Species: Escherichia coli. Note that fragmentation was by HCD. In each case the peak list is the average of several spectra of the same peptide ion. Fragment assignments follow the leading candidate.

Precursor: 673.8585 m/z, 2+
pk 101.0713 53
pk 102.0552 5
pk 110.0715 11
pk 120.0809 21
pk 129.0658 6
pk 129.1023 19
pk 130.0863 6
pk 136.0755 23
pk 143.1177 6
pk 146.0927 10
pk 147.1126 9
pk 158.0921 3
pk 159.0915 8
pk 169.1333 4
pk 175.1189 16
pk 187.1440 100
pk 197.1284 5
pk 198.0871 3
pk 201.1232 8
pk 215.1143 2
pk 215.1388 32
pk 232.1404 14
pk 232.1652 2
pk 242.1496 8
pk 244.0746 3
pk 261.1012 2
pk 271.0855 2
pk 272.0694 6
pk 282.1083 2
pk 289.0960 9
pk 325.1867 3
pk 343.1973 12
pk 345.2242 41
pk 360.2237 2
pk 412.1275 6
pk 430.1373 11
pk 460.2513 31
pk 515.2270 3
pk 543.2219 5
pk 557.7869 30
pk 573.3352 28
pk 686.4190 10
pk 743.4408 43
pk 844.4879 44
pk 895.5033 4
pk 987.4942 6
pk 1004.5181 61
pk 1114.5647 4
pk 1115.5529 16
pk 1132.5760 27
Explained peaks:
- 175.1189: y1
- 232.1404: y2
- 345.2242: y3
- 460.2513: y4
- 573.3352: y5
- 686.4190: y6
- 743.4408: y7
- 844.4879: y8
- 1004.5181: y9
- 1132.5760: y10
- 215.1388: b2
- 343.1973: b3
- 158.0921: y1-NH3
- 215.1143: y2-NH3
- 987.4942: y9-NH3
- 1114.5647: y10-H2O
- 557.7869: y10-H2O++
- 197.1284: b2-H2O
- 325.1867: b3-H2O
- 187.1440: a2
- 242.1496: internal LQ
- 261.1012: internal QC(cam)-CO
- 289.0960: internal QC(cam)
- 101.0713: imm. Q
Proposed sequence: TLQC(cam)TGLIDLGR - confident
Modified residues: carbamidomethylation on C4
Molecular formula: C56H99N17O19S
Calculated mass: 1345.7024 Da
Explained intensity: 74%
Backbone bonds with an ion: 10 of 11